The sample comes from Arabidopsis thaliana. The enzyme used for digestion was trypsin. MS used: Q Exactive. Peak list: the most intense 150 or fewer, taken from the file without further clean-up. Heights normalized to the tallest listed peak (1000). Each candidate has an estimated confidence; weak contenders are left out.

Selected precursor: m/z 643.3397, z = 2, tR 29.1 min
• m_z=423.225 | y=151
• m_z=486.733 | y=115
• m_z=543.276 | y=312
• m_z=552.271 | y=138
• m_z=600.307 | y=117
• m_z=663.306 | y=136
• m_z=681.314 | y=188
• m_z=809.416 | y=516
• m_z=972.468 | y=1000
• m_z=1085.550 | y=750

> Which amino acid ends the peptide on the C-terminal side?
Lysine, written K.

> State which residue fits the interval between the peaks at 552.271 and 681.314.
Peak-to-peak difference 129.043; matches glutamate (E), residue mass 129.043.

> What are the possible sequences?
SLLYKEEFEK
Match probability: 99%

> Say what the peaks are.
423.23 = y3; 486.73 = y7 2+; 543.28 = y8 2+; 552.27 = y4; 663.31 = y5-H2O; 681.31 = y5; 809.42 = y6; 972.47 = y7; 1085.55 = y8

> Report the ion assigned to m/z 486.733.
The peak at m/z 486.733 comes from y7 2+, that is, the last 7 residues (YKEEFEK), charge 2+.

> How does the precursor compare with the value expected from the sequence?
Error +3.6 ppm vs. calculated m/z 643.3374.

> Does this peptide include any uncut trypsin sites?
The number of missed sites is 1: after K5.

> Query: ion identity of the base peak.
For m/z 972.468, the assignment is y7: the last 7 residues (YKEEFEK), charge 1+.